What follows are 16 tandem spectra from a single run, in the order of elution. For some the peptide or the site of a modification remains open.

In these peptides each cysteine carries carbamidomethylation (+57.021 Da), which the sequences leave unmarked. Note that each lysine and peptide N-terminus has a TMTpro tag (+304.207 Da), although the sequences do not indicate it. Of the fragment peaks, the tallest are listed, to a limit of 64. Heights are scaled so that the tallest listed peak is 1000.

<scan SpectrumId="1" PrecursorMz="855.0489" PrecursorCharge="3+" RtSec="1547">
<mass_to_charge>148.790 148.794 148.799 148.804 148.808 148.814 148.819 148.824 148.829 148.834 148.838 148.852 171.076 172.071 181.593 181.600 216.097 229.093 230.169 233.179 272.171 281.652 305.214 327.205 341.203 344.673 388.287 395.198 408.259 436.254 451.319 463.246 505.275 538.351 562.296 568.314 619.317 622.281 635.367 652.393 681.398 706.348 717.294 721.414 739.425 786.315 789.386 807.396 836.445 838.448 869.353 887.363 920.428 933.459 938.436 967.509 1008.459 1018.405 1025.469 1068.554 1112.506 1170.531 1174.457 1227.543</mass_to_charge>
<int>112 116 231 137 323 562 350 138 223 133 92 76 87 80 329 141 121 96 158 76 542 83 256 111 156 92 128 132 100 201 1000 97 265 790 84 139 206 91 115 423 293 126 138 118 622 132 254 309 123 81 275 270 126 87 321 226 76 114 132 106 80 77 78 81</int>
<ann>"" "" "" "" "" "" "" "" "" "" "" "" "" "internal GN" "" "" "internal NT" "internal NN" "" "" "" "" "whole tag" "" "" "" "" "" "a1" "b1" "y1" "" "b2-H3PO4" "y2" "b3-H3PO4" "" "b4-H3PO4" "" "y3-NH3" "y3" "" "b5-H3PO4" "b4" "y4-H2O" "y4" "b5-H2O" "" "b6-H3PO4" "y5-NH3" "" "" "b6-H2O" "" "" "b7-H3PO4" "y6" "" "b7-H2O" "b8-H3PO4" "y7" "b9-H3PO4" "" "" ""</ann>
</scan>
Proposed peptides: {"MS[Phospho]GGSTMSSGGGNTNNSNSK": "very strong, 99%"}

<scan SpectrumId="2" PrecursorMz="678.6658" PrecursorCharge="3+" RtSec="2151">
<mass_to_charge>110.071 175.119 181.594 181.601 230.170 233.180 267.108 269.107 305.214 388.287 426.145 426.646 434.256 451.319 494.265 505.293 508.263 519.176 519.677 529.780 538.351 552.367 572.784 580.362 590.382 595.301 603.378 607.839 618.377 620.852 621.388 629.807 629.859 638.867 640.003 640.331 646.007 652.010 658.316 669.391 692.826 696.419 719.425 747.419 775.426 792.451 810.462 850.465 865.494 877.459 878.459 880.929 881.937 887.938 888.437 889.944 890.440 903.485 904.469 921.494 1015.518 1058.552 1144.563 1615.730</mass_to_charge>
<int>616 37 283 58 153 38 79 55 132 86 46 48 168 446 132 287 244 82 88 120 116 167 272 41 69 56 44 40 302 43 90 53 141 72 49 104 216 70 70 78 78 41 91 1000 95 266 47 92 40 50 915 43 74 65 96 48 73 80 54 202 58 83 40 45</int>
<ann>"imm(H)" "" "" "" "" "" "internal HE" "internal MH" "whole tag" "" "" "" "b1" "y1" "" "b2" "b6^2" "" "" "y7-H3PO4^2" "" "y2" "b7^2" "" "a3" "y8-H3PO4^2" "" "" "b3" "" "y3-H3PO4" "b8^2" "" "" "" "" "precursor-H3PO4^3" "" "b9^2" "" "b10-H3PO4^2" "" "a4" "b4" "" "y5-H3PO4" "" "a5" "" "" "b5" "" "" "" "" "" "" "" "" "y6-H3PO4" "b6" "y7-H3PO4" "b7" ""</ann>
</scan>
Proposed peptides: {"EAIEMHENGS[Phospho]TK": "very strong, 99%"}

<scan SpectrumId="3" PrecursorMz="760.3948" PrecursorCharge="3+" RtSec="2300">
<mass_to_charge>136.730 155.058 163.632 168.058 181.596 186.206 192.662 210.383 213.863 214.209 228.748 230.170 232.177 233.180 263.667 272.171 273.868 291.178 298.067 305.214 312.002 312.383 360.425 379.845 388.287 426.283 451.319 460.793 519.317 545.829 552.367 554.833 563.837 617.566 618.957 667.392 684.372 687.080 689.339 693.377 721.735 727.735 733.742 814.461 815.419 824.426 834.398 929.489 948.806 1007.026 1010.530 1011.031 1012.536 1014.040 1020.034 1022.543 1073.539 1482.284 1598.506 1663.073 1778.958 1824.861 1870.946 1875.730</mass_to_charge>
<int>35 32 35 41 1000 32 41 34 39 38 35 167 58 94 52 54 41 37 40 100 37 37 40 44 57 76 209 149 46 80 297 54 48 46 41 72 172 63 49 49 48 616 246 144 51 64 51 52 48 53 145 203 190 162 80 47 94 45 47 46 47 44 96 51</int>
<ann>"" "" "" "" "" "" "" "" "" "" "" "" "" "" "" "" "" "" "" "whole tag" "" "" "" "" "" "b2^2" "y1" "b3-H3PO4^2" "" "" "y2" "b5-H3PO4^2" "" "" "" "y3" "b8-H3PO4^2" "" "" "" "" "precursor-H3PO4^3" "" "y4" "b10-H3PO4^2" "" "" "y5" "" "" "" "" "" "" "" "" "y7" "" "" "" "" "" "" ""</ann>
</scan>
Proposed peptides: {"KNS[Phospho]TSGSDFDTK": "strong, 90%", "KNSTS[Phospho]GSDFDTK": "very weak, 5%"}
Localization is not certain.

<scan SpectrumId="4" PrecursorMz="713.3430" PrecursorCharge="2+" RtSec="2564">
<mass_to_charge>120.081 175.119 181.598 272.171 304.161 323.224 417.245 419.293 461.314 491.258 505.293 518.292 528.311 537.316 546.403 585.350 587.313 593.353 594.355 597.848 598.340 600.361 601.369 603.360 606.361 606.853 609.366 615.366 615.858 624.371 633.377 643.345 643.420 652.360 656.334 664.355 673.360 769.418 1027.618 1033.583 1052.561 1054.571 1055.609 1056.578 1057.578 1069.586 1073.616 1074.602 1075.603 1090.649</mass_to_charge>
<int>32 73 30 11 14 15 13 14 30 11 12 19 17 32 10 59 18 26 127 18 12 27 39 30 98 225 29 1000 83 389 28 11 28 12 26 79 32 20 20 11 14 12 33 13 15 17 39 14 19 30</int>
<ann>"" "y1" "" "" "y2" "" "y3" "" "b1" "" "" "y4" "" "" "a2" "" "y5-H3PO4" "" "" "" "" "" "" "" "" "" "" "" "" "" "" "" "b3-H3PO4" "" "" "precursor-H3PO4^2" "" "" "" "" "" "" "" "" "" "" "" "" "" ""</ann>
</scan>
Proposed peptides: {"RLS[Phospho]S[Phospho]TLER": "strong, 85%"}

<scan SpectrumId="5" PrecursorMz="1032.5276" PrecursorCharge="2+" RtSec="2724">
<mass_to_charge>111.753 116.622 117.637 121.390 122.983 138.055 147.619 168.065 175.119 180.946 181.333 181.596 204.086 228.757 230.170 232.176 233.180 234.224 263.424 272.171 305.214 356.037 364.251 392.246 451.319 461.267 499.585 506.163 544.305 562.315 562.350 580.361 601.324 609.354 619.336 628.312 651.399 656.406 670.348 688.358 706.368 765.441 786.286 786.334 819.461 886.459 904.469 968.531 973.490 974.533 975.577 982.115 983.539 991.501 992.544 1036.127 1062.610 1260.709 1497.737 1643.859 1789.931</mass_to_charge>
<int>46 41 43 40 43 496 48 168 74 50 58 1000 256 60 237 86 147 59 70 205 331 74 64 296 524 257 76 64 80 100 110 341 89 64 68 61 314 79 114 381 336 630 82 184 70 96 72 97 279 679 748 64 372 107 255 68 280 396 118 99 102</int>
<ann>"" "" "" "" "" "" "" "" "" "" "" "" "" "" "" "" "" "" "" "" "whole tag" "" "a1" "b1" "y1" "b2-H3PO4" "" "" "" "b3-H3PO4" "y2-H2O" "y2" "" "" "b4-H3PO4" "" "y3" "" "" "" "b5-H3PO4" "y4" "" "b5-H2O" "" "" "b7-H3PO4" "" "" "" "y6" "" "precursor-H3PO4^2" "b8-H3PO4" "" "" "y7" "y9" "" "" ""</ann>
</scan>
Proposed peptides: {"SS[Phospho]TGSPTSPINAEK": "moderate, 75%", "SST[Phospho]GSPTSPINAEK": "very weak, 20%", "SSTGS[Phospho]PTSPINAEK": "very weak, 5%"}
Localization is not certain.

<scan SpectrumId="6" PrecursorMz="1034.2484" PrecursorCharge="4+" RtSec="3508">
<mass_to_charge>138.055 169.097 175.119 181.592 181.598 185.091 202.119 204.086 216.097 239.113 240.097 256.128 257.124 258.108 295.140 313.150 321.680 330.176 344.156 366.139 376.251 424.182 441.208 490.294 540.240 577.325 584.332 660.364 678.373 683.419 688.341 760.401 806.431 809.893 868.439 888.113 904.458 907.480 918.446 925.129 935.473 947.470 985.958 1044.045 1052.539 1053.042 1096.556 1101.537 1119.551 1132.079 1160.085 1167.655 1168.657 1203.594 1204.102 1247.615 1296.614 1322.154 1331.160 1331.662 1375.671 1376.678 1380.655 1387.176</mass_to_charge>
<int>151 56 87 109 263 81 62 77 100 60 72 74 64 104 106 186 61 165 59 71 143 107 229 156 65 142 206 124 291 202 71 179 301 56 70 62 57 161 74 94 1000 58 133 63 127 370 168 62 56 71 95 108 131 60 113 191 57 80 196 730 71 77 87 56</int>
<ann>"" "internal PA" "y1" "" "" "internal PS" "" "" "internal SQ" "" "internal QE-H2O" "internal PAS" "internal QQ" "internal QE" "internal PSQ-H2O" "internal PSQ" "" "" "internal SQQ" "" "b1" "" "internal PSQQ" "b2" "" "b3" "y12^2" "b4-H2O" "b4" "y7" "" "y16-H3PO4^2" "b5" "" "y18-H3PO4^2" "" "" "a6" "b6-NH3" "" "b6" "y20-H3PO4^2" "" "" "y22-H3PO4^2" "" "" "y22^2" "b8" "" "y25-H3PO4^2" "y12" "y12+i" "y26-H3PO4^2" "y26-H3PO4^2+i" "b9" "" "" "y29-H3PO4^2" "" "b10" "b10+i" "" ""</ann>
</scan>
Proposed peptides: {"ANSTQEPSQQPASSGASPLSASEGPES[Phospho]PGSSRPAVAGLR": "strong, 90%"}

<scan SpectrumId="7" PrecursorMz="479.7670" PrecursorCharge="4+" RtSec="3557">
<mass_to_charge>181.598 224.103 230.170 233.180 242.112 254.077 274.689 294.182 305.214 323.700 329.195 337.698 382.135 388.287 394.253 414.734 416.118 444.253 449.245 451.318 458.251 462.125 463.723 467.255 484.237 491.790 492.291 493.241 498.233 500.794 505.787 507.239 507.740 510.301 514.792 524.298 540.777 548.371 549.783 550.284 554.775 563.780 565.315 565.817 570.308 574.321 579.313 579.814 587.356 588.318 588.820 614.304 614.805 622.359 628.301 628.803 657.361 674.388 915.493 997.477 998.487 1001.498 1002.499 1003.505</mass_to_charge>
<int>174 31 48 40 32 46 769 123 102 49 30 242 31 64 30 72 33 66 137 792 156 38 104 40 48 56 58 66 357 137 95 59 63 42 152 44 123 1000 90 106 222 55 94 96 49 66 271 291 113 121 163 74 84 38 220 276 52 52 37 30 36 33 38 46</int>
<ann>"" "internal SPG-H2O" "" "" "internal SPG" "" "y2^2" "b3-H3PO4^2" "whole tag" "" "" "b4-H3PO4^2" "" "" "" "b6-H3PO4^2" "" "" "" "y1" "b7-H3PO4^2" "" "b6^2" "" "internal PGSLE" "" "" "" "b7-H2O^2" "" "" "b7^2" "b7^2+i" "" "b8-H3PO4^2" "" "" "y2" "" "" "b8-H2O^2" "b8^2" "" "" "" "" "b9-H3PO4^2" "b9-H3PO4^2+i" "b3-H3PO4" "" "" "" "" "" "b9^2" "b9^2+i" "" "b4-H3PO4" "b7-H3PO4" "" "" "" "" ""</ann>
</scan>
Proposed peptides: {"RGS[Phospho]SPGSLEIPK": "moderate, 75%", "RGSS[Phospho]PGSLEIPK": "very weak, 20%"}
Localization is not certain.

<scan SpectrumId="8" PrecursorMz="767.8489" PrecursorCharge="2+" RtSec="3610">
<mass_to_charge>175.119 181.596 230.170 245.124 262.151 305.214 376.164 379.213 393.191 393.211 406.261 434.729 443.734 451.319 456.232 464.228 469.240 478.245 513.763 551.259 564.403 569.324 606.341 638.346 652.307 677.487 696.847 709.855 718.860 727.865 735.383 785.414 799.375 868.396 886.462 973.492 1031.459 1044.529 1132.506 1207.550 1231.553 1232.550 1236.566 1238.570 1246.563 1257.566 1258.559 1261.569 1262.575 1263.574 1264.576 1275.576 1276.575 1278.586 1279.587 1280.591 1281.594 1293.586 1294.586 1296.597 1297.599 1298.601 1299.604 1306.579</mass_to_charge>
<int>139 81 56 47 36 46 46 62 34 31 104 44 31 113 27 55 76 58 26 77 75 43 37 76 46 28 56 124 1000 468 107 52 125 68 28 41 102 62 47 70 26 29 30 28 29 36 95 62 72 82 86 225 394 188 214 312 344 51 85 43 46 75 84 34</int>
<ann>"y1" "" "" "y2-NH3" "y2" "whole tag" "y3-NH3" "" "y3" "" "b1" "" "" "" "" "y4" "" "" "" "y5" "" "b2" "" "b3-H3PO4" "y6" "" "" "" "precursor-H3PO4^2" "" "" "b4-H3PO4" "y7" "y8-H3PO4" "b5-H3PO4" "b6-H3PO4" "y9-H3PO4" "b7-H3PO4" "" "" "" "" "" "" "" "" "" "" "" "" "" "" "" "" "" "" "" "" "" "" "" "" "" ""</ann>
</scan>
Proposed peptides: {"TYS[Phospho]FTSAMSR": "very strong, 99%"}

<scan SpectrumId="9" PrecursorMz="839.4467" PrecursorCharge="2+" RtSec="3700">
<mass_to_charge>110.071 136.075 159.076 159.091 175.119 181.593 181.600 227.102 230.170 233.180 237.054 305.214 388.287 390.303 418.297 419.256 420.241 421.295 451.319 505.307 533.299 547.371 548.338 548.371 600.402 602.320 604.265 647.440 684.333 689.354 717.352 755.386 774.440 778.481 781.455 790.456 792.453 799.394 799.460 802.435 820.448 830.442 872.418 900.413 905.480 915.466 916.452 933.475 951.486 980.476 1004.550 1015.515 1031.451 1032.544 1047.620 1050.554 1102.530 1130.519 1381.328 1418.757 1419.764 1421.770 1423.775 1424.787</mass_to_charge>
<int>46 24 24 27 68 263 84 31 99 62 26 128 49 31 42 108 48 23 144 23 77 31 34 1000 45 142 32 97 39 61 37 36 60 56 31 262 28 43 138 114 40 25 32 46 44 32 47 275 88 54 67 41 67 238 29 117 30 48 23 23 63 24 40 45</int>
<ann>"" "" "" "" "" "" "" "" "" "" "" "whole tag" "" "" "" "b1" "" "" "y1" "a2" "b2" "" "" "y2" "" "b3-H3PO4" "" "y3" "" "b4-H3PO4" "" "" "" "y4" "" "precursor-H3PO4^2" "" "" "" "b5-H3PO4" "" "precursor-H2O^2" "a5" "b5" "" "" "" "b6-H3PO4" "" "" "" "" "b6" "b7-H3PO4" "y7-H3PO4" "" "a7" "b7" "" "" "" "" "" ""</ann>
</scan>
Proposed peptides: {"NNS[Phospho]SLMVPK": "strong, 90%", "NNSS[Phospho]LMVPK": "very weak, 10%"}
Localization is not certain.

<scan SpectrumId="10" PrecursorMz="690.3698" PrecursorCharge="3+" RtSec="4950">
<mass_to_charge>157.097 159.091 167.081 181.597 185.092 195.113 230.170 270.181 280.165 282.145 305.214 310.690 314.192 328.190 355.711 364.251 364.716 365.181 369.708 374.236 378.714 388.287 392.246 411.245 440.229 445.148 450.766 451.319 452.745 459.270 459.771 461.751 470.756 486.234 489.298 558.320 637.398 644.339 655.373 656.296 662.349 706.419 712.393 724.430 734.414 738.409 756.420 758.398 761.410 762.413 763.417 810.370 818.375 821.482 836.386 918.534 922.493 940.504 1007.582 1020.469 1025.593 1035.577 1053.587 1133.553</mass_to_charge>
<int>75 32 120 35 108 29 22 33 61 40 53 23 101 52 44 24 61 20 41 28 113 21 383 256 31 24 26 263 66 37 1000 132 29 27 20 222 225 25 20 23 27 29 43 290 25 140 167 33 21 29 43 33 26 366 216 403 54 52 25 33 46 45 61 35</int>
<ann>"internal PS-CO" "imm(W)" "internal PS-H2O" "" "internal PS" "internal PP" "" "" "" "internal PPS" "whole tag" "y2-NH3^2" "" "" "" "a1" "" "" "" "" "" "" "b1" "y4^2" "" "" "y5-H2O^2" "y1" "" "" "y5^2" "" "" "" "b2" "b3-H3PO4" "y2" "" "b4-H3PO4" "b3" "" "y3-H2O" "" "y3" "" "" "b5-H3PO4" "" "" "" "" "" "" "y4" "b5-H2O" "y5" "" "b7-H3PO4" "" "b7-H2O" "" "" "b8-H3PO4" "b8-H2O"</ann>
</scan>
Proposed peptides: {"SPS[Phospho]PTPSLPPSWK": "very strong, 99%"}

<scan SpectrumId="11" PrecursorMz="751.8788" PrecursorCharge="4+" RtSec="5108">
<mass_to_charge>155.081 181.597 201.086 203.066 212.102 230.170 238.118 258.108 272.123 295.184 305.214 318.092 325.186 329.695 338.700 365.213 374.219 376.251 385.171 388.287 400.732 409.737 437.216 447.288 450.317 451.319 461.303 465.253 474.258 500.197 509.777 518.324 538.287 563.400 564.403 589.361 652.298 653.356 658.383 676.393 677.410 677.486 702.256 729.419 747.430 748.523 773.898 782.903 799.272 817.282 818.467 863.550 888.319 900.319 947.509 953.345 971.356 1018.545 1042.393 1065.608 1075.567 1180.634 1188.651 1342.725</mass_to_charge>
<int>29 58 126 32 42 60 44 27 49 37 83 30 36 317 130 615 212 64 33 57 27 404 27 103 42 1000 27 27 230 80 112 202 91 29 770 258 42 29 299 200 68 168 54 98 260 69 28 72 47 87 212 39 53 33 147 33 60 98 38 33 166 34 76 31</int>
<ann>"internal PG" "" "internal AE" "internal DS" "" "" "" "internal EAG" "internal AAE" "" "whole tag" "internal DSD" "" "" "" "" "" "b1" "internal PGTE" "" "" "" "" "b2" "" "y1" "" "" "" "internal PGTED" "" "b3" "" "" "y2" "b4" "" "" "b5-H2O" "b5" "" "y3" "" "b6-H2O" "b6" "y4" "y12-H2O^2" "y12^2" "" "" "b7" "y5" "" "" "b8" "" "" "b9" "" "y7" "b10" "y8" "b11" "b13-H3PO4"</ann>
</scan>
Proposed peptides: {"AAAASAAEAGIAT[Phospho]PGTEDSDDALLK": "strong, 90%", "AAAASAAEAGIATPGT[Phospho]EDSDDALLK": "very weak, 5%"}
Localization is not certain.

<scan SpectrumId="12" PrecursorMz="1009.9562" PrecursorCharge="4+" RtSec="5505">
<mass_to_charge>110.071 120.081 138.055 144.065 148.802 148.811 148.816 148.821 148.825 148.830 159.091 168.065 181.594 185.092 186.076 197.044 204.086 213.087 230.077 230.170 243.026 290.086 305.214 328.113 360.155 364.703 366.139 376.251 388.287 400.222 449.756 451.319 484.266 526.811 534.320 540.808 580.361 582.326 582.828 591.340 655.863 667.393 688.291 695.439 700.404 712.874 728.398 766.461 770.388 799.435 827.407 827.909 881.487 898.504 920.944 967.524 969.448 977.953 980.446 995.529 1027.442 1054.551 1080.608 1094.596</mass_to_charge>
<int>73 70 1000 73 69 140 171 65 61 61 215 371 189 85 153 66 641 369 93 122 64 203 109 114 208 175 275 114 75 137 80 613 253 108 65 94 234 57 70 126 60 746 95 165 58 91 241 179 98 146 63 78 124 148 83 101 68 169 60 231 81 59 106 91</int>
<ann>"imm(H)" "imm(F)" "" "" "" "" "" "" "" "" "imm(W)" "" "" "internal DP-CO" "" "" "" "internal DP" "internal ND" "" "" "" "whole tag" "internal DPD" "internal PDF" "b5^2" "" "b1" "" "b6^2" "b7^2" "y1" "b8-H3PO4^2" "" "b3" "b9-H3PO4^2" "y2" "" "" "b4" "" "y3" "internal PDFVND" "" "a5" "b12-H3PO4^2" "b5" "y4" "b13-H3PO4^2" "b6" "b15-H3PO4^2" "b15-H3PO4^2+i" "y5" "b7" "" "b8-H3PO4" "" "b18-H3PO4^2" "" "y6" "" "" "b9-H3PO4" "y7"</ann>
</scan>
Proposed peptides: {"ASAGHAVS[Phospho]ITQDDGGADDWETDPDFVNDVSEK": "very strong, 98%"}

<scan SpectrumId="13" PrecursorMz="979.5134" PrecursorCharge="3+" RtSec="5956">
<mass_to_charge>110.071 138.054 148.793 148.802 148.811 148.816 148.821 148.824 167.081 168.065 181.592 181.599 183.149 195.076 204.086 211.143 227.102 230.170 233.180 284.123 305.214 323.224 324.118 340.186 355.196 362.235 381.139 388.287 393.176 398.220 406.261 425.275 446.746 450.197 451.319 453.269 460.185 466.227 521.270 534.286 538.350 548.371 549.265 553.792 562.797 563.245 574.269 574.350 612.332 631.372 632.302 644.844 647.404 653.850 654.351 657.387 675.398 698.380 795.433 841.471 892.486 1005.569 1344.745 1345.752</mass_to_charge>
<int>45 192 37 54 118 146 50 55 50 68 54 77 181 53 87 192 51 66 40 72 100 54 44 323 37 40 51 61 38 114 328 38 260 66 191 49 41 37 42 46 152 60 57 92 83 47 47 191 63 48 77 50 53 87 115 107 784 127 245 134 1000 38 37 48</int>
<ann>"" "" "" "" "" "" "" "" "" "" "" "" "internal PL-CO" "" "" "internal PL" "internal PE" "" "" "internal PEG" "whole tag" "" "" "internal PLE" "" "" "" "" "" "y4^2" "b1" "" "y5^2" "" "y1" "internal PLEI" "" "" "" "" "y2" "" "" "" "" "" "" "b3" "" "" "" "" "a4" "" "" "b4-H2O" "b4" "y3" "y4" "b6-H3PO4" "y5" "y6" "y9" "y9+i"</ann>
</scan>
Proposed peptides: {"TPATPS[Phospho]PEGVTAVPLEIPPCSK": "very strong, 99%"}

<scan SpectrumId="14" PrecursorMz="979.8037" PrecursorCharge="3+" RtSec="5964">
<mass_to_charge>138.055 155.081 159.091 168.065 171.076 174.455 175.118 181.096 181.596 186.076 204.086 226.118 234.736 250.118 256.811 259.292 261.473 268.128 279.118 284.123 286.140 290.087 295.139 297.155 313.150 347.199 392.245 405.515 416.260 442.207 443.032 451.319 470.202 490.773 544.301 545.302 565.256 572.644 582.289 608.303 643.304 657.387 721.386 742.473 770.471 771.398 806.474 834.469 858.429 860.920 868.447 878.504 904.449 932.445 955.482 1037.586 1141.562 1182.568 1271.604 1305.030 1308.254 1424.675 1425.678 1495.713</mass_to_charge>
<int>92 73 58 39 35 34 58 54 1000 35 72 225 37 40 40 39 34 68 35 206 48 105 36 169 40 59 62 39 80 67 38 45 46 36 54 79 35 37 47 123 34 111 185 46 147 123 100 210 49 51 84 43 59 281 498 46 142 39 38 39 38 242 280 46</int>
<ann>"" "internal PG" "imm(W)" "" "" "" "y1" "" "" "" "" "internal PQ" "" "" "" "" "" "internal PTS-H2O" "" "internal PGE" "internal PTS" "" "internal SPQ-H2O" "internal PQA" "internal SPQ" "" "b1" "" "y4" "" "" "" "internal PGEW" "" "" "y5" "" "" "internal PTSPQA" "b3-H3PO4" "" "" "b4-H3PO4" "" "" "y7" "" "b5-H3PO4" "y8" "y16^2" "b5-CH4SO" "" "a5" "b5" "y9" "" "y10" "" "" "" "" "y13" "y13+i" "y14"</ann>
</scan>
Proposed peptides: {"SM[Oxidation]S[Phospho]LIPTSPQAPGEWPSPEELGAR": "very strong, 98%"}

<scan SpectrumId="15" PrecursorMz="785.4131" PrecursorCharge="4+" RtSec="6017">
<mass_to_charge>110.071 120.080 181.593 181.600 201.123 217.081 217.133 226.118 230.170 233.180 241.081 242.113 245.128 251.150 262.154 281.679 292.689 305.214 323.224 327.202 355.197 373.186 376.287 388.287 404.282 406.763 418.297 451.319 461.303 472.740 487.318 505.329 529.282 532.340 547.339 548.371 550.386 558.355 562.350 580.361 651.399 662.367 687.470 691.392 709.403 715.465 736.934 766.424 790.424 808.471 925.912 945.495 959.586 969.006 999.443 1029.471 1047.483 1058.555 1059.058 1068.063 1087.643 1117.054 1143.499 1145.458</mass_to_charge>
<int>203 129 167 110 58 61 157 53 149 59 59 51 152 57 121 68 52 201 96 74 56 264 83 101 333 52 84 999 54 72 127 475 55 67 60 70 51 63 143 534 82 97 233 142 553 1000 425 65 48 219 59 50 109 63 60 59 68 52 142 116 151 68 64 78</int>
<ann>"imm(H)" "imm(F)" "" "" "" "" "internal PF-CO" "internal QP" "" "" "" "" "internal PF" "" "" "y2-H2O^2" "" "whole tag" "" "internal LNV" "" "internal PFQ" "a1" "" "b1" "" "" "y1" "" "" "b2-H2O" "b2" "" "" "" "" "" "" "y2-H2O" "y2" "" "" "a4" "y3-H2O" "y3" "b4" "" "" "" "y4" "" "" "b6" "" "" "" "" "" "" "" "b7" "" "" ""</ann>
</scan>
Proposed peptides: {"VTPLPFQPQAS[Phospho]SHETLNVVEEK": "very weak, 35%", "VTPLPFQPQASS[Phospho]HETLNVVEEK": "very weak, 35%", "VTPLPFQPQASSHET[Phospho]LNVVEEK": "very weak, 20%"}
Localization is not certain.

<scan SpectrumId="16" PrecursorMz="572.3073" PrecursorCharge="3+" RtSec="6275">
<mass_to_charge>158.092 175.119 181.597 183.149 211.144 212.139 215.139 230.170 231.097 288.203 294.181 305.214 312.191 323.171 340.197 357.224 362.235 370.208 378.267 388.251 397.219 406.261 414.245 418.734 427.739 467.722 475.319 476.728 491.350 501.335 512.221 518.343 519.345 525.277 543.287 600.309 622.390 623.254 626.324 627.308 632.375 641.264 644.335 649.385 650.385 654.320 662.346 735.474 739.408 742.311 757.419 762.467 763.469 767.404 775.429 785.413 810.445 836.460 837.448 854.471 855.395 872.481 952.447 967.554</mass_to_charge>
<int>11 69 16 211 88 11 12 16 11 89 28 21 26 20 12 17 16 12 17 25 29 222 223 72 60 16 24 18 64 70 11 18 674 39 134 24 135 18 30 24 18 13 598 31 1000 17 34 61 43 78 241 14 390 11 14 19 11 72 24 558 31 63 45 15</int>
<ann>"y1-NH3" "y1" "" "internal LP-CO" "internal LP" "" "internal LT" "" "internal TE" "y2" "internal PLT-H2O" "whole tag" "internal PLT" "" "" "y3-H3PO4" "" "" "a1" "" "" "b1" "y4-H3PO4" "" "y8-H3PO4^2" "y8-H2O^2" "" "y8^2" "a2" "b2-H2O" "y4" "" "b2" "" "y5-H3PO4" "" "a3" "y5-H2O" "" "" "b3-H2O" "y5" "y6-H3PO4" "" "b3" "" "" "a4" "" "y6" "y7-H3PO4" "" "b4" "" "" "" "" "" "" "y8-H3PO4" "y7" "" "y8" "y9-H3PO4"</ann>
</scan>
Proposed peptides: {"TLMLPLTEGS[Phospho]LR": "very strong, 99%"}

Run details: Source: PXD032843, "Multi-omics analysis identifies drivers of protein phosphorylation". Sample species: Mus musculus. Protease: trypsin. Fragmentation was done with HCD.